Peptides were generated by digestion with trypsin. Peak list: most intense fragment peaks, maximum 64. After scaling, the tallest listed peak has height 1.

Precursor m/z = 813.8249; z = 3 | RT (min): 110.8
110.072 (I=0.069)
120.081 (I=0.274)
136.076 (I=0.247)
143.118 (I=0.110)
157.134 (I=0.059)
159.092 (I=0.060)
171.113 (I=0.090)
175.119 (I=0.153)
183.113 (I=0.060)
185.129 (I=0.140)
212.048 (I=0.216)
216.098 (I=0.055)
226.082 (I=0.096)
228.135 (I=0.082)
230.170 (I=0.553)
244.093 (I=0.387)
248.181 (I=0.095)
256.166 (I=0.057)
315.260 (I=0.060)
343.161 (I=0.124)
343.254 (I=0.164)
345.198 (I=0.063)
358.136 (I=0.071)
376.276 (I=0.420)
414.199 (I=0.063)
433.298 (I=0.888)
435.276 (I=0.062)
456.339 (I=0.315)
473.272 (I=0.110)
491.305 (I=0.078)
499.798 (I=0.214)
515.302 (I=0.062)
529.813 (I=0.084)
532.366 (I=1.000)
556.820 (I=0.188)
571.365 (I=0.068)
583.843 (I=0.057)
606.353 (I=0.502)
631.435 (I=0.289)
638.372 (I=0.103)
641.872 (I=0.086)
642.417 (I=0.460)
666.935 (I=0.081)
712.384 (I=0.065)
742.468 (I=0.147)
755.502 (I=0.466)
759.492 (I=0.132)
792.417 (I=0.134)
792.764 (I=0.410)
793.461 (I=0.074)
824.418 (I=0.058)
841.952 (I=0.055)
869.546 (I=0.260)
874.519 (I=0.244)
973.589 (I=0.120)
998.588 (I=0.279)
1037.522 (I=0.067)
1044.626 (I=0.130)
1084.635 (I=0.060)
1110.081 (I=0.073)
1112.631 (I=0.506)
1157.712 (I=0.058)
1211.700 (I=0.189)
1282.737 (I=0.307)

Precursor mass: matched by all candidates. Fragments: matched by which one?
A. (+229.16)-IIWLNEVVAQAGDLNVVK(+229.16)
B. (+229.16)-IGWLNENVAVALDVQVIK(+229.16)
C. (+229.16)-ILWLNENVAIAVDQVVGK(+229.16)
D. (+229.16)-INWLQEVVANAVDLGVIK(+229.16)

C, that is, (+229.16)-ILWLNENVAIAVDQVVGK(+229.16). Matched fragment ions of the b and y series: 9 for A, 2 for B, 18 for C and 6 for D.

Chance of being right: 90%
Fragment ions: y3 (532.366) | y2 (433.298) | tag ion (230.170) | b7 (1112.631) | b4 (755.502) | b3 (642.417) | y1 (376.276) | int NE (244.093) | b2 (456.339) | b9 (1282.737) | y4 (631.435) | b6 (998.588) | b5 (869.546) | y6 (874.519) | b8 (1211.700) | b1 (343.254) | y5-NH3 (742.468) | int AI (185.129) | y5 (759.492) | y8 (1044.626) | int ENV (343.161) | y7 (973.589) | int VA-CO (143.118) | int NE-H2O (226.082) | int VA (171.113) | int LN (228.135) | int NEN (358.136) | int ENVA (414.199) | W immonium (159.092) | a1 (315.260) | a7 (1084.635) | int AI-CO (157.134) | y9 (1157.712) | int AIA (256.166) | int NE-CO (216.098)